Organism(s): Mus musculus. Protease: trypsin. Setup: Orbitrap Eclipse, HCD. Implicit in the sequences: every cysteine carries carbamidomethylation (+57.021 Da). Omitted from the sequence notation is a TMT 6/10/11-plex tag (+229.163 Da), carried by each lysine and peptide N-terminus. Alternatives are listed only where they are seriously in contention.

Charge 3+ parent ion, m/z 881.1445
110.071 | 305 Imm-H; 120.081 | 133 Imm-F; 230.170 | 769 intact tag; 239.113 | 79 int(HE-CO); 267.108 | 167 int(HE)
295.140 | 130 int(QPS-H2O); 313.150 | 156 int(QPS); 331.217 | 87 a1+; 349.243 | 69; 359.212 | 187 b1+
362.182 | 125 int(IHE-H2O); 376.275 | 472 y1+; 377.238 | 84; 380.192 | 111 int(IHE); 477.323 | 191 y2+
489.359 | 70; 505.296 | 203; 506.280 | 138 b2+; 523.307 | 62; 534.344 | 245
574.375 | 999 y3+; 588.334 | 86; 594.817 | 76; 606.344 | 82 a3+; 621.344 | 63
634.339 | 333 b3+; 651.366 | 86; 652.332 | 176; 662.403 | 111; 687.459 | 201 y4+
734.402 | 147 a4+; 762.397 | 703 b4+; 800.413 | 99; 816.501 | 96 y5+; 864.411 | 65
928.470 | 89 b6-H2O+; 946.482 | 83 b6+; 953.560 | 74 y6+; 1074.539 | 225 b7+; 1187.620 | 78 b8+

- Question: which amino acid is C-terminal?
  Residue: lysine (K).

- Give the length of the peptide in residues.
  19 amino acid residues.

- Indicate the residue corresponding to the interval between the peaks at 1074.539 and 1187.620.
  Here the gap is 113.081, a match for leucine or isoleucine (L/I) with its residue mass of 113.084.

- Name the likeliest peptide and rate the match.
  1) EFQQPSQIAESTIHEIPTK	0.99

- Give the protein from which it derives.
  Centrosomal protein of 170 kDa (Cep170, Q6A065), residues 246 to 264.

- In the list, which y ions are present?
  y1, y2, y3, y4, y5 and y6.